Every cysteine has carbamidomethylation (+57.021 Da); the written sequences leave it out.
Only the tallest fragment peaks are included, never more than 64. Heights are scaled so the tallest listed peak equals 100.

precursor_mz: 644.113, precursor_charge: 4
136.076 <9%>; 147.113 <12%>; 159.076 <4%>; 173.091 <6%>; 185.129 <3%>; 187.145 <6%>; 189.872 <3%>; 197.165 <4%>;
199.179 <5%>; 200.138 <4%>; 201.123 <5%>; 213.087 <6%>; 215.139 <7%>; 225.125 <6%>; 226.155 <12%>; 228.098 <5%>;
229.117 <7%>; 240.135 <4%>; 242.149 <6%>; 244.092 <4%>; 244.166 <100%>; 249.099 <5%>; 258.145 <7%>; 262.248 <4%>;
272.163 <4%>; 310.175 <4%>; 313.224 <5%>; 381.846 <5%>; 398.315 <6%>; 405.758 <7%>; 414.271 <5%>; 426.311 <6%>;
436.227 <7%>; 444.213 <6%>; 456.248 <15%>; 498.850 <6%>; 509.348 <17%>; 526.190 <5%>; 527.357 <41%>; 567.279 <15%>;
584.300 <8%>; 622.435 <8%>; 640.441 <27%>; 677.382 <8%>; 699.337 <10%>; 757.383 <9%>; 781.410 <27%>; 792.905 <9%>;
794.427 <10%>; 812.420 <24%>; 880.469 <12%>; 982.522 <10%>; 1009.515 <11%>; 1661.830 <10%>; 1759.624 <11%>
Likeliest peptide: KALITLTSSAVQHLQGLLDQPDPK [near certain, 99%]
Mods: none; Theoretical neutral mass: 2572.4225 Da; Intensity explained: 68%; Backbone bonds with an ion: 13 of 23; Protein: Iron-sulfur assembly protein 1 (ISA1, Q5AC29); Location: 163-186; Order not fixed by the main ion series: K1-A2, T7-A10, V11-Q15, G16-L17, P21-D22
Marked peaks: 147.11 = y1; 244.17 = y2; 456.25 = y4; 584.30 = y5; 699.34 = y6; 812.42 = y7; 982.52 = y9; 794.43 = y14^2; 200.14 = b2; 313.22 = b3; 426.31 = b4; 527.36 = b5; 640.44 = b6; 226.16 = y2-H2O; 567.28 = y5-NH3; 509.35 = b5-H2O; 622.44 = b6-H2O; 405.76 = b8-H2O^2; 398.32 = a4; 159.08 = internal SA; 185.13 = internal AL; 187.15 = internal IT-CO; 201.12 = internal LD-CO; 213.09 = internal PD; 215.14 = internal IT; 229.12 = internal LD; 240.14 = internal SAV-H2O; 242.15 = internal LQ; 244.09 = internal DQ; 258.15 = internal SAV

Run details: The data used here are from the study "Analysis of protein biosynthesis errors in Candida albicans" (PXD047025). Taxon: Candida albicans. Experimental condition: strain: T0; genotype: wild type; material: cells; medium: YPD; time: exponential phase (OD 1.0-1.5). Digestion: trypsin. The peptides were measured on Q Exactive.